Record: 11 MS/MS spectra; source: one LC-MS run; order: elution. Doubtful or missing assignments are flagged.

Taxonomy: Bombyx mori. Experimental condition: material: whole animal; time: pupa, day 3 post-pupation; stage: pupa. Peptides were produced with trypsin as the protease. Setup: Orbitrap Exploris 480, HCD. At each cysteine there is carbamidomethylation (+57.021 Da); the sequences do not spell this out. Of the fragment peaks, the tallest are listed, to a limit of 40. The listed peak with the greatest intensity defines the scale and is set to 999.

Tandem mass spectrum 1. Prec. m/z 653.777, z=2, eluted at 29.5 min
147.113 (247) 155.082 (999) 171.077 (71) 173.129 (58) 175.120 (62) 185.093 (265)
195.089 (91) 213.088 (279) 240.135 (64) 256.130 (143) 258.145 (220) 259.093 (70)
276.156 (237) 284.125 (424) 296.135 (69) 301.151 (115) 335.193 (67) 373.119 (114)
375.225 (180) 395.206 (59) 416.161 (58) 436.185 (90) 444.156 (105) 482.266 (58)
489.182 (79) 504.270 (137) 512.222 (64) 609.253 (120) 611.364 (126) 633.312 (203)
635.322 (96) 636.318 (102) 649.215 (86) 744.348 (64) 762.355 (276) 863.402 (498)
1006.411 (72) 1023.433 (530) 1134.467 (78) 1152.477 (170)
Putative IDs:
1. [+26.0157]-AGECTEEEVEK | very likely, 90%
Observed mass: 1305.539 Da; Residues whose order the peaks leave open: A1-G2
Assignments: y1 (147.11), b2 (155.08), a3 (256.13), y2-H2O (258.15), internal EE (259.09), y2 (276.16), b3 (284.13), y3 (375.23), a4 (416.16), b4 (444.16), internal TEEE (489.18), y4 (504.27), y8^2 (512.22), y5 (633.31), y6-H2O (744.35), y6 (762.36), y7 (863.40), y8-NH3 (1006.41), y8 (1023.43), y9-H2O (1134.47), y9 (1152.48)

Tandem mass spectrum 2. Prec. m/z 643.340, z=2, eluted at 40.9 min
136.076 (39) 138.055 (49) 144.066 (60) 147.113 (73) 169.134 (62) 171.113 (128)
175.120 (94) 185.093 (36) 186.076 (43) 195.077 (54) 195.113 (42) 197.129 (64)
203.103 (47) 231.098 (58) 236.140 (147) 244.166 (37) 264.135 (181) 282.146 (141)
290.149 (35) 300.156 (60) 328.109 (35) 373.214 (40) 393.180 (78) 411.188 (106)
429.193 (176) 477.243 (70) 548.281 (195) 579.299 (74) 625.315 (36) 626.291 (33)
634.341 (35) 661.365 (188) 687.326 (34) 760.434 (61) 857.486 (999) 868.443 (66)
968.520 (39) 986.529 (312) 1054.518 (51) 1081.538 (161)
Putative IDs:
1. [+42.0106]-EKEPVIASTNR | very likely, 85%
Observed mass: 1284.665 Da; Residues whose order the peaks leave open: E1-K2, S8-N10
Assignments: a1 (144.07), internal PV-CO (169.13), y1 (175.12), internal PV (197.13), b2-H2O (282.15), b2 (300.16), b3-H2O (411.19), y4 (477.24), y5 (548.28), b5 (625.32), precursor-H2O^2 (634.34), y6 (661.37), y7 (760.43), y8 (857.49), y9-H2O (968.52), y9 (986.53)

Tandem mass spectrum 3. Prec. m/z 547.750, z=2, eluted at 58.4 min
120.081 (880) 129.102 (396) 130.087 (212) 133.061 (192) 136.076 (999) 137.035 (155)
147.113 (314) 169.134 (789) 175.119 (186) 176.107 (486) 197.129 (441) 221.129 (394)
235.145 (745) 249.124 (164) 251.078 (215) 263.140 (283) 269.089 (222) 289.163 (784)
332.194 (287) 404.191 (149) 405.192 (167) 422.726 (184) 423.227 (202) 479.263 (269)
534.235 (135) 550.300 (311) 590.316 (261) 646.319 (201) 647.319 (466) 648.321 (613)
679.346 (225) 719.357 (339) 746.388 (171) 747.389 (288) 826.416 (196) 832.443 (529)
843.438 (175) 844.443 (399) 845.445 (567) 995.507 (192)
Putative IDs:
1. DH[+15.9949]FEAFGQK | likely, 75%
Observed mass: 1093.485 Da
Assignments: imm F (120.08), y1-H2O (129.10), y1-NH3 (130.09), y1 (147.11), b2-H2O (251.08), b2 (269.09), y3 (332.19), internal AFGQ (404.19), y7-NH3^2 (405.19), y4 (479.26), y5 (550.30), y6 (679.35), y7 (826.42)

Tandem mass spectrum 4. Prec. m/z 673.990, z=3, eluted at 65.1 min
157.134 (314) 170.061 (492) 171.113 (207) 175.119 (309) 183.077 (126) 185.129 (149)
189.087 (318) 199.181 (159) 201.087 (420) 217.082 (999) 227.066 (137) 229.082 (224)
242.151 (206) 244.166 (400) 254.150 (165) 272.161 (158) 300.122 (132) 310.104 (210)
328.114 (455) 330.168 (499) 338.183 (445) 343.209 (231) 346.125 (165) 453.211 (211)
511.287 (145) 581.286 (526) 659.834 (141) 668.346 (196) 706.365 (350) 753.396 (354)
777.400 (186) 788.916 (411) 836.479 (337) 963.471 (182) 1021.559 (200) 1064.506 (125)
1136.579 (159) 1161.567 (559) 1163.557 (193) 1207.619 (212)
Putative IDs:
1. [+42.0106]-DSTIGLTEPTGEAPHEPAR | long shot, 35%
Observed mass: 2018.948 Da
Assignments: y1 (175.12), a2 (217.08), b2-H2O (227.07), internal TIG-H2O (254.15), internal TIG (272.16), b3-H2O (328.11), y3 (343.21), b3 (346.13), y11^2 (581.29), y6 (706.37), y7 (777.40), y9 (963.47), y10 (1064.51), y11 (1161.57)

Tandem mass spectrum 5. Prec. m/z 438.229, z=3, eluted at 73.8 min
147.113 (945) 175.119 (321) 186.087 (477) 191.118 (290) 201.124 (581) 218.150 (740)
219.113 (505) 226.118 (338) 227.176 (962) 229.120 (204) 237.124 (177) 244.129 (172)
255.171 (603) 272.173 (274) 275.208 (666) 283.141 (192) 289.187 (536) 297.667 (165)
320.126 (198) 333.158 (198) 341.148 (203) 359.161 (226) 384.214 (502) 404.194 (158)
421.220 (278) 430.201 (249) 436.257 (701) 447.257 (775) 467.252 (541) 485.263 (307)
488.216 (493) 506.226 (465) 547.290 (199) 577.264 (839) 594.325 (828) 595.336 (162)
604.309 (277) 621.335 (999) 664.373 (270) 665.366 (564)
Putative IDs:
1. [+42.0106]-LVETYAFGDKK | very likely, 90%
Observed mass: 1311.665 Da; Residues whose order the peaks leave open: L1-V2, G8-D9
Assignments: y1 (147.11), a2 (227.18), b2 (255.17), y2 (275.21), y5^2 (297.67), internal FGD (320.13), b3 (384.21), y4 (447.26), b4-H2O (467.25), b4 (485.26), y5 (594.33), y6 (665.37)

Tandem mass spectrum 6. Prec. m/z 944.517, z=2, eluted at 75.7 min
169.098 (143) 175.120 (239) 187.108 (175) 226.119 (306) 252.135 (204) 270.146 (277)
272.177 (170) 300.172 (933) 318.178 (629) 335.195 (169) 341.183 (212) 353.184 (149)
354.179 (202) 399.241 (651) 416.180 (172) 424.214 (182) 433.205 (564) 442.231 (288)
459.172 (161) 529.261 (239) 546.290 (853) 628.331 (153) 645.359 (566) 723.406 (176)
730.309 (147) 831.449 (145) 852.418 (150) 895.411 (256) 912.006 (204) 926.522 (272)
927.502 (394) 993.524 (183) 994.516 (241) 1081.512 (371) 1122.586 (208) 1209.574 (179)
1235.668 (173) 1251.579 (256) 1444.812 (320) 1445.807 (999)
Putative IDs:
1. APTATPLLQ[+0.9840]TATASQVTSK picked at isotope +1 | likely, 65%
2. APTATPLLQTATASQ[+0.9840]VTSK picked at isotope +1 | long shot, 15%
Observed mass: 1887.019 Da (M+1 peak)
Assignments (first sequence): b2 (169.10), b3-H2O (252.14), b3 (270.15), y3 (335.20), b4 (341.18), b5-H2O (424.21), b5 (442.23), y14^2 (723.41), y10 (993.52), y11 (1122.59), y12 (1235.67), y14 (1445.81)

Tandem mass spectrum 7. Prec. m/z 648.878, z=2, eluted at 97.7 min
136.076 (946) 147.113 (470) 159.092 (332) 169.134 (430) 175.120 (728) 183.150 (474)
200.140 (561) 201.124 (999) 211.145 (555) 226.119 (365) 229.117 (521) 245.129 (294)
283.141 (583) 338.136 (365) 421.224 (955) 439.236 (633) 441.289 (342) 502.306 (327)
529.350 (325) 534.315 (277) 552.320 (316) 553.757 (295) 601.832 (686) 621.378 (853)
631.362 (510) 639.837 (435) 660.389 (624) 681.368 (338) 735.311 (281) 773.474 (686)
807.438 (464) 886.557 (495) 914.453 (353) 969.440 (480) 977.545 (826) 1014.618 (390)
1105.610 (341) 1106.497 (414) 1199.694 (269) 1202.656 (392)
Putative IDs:
1. PGQQLIMGIIAR | near certain, 99%
Organism: Bombyx mori; Observed mass: 1295.741 Da; Residues whose order the peaks leave open: G2-Q3, G8-A11
Assignments: y1 (175.12), b3 (283.14), y5 (529.35), y6 (660.39), y7 (773.47), y8 (886.56), y9 (1014.62), b11-NH3 (1105.61), y11 (1199.69)

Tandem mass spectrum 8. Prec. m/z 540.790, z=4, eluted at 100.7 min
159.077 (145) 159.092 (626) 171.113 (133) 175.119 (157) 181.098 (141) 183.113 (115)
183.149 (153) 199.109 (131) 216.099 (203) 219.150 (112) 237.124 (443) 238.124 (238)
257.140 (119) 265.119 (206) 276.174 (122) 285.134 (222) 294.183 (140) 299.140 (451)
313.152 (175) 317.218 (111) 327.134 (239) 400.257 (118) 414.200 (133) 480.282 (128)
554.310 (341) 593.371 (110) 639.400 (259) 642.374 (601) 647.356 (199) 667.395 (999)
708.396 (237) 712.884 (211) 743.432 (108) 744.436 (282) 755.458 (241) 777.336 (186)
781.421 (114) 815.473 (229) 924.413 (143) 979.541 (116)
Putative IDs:
1. SSWVFKPLWESNKLYFK picked at isotope +1 | long shot, 30%
Observed mass: 2159.131 Da (M+1 peak)
Assignments: imm W (159.09), y2 (294.18), y11^2 (712.88)

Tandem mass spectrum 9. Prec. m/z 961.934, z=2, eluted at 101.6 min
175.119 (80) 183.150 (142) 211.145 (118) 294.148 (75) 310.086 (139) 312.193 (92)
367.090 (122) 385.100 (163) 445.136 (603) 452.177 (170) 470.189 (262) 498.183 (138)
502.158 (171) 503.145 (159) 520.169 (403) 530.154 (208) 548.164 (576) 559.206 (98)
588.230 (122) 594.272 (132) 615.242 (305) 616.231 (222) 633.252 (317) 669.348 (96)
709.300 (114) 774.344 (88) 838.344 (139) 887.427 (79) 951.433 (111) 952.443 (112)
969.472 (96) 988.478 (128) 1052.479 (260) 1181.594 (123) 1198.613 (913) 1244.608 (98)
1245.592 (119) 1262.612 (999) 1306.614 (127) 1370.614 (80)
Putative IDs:
1. YDDN[-17.0265]GIPLTLEDNWM[+15.9949]K | likely, 70%
Observed mass: 1921.853 Da
Assignments: y2 (294.15), internal PLT (312.19), internal DDN[-17.0265]G (385.10), a5 (520.17), b5-H2O (530.15), b5 (548.16), y4 (594.27), internal PLTLED (669.35), y5 (709.30), y6-CH4SO (774.34), y6 (838.34), y7-CH4SO (887.43), y7 (951.43), y7 13C (952.44), y8-CH4SO (988.48), y8 (1052.48), y10-CH4SO (1198.61), y10-H2O (1244.61), y10-NH3 (1245.59), y10 (1262.61)

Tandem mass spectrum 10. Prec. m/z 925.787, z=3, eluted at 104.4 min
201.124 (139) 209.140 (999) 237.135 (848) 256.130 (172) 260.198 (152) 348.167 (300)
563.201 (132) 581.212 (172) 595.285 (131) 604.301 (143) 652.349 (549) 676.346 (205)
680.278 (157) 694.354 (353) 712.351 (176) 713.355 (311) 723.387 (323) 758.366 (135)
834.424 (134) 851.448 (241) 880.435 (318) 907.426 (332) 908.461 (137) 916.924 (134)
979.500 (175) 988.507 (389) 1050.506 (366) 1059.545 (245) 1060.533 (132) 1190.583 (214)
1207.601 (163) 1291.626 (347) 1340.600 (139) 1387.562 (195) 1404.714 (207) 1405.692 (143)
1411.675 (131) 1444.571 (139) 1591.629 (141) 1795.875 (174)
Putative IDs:
1. HVEAGTVWVNNYLTMAHQAPFGGFK picked at isotope +1 | near certain, 98%
Organism: Bombyx mori; Observed mass: 2774.339 Da (M+1 peak); Residues whose order the peaks leave open: H1-V2, E3-T6, P20-K25
Assignments: internal TV (201.12), a2 (209.14), b2 (237.14), b3-H2O (348.17), b6 (595.29), b11^2 (604.30), y6 (652.35), b7-H2O (676.35), b7 (694.35), y7 (723.39), y8-NH3 (834.42), y8 (851.45), b8 (880.44), b9 (979.50), y9 (988.51), y10 (1059.55), y11 (1190.58), b11 (1207.60), y12 (1291.63), y13 (1404.71), y16 (1795.88)

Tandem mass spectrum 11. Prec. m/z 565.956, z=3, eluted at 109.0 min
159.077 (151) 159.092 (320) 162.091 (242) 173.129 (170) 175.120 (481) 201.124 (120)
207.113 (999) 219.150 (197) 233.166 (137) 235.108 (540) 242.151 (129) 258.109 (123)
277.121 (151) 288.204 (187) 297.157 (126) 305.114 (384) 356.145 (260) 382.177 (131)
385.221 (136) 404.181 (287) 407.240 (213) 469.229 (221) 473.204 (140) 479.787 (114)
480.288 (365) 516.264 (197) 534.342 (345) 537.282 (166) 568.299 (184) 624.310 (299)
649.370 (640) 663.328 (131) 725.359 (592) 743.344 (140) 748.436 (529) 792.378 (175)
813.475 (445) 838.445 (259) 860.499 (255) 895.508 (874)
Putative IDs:
1. GEQELWILTSSFQR picked at isotope +2 | very likely, 85%
Observed mass: 1694.846 Da (M+2 peak); Residues whose order the peaks leave open: G1-W6, S11-Q13
Assignments: a2 (159.08), imm W (159.09), y1 (175.12), y4 (537.28), y5 (624.31), y6 (725.36), b6 (743.34), y7 (838.45)